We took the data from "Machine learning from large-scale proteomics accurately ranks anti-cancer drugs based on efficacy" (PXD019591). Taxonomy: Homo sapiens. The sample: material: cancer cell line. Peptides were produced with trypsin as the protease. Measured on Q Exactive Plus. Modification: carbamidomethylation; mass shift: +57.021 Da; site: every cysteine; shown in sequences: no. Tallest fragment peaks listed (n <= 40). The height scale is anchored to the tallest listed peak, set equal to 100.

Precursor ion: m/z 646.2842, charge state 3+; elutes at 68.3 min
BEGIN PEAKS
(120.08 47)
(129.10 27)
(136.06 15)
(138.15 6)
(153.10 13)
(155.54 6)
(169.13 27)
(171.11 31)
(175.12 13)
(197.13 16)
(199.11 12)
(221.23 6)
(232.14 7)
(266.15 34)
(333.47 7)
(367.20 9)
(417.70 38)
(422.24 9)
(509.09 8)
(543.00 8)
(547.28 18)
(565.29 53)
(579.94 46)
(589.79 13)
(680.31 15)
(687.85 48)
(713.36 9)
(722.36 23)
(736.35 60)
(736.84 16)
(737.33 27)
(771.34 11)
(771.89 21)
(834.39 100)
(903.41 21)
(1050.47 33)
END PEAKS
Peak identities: y1 +R = 175.12 | y2 +G = 232.14 | y4 +FW = 565.29 | y5 +D = 680.31 | y6 +G = 737.33 | y7 +P = 834.39 | y7++ = 417.70 | y12++ = 736.84 | b2 +TP = 199.11 | y4-H2O = 547.28 | y8-H3PO4 = 903.41 | y9-H3PO4 = 1050.47 | y10-H3PO4++ = 589.79 | y12-H3PO4++ = 687.85 | b4-H3PO4 = 367.20 | a2 = 171.11 | int(PV-CO) = 169.13 | int(PV) = 197.13 | imm. F = 120.08
Suggested sequence: TPVS(ph)PVKFS(ph)PGDFWGR
Match confidence: very strong
Modified residues: phosphorylation on S4 and phosphorylation on S9; Formula: C84H123N21O28P2; Monoisotopic mass: 1935.8322 Da; Matched intensity: 64%; Cleavages seen: 8 of 15; From protein: Ribosomal protein S6 kinase beta-1 (RPS6KB1, P23443); Location: 444-459; Neutral mass: 1935.831 Da